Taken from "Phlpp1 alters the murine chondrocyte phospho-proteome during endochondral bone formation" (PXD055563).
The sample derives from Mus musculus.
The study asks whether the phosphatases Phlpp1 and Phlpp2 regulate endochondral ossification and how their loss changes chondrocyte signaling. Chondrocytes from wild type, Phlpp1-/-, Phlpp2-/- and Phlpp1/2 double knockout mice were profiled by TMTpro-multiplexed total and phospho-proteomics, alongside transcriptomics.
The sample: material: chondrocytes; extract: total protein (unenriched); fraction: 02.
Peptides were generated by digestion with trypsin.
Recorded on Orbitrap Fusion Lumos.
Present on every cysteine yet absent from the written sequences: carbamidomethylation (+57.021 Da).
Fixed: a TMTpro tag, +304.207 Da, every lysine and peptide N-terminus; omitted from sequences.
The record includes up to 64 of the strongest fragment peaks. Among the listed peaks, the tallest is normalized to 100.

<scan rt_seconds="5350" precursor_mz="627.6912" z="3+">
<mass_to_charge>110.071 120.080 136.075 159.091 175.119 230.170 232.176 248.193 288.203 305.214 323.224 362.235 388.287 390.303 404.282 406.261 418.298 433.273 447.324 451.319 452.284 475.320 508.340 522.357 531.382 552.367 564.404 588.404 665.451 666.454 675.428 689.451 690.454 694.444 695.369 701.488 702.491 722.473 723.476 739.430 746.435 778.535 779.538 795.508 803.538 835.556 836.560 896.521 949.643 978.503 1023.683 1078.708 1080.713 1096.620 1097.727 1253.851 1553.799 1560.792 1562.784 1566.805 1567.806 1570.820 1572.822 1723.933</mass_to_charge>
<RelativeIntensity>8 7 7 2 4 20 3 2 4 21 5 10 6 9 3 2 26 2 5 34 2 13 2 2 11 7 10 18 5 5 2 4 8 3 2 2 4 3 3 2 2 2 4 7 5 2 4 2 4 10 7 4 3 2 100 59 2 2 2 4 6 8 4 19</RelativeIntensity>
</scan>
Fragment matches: y1 +K at 451.319, y2 +I at 564.404, b1 +Q at 433.273, b4 +VVD at 746.435, imm Y at 136.075, tag ion at 305.214
Potential peptides:
* QVVDSAYEVIK and a sodium ion in place of a proton (+21.982 Da), position not fixed by the fragments (very weak, 30%)
* something else (moderate, 70%)
Measured neutral mass: 1880.052 Da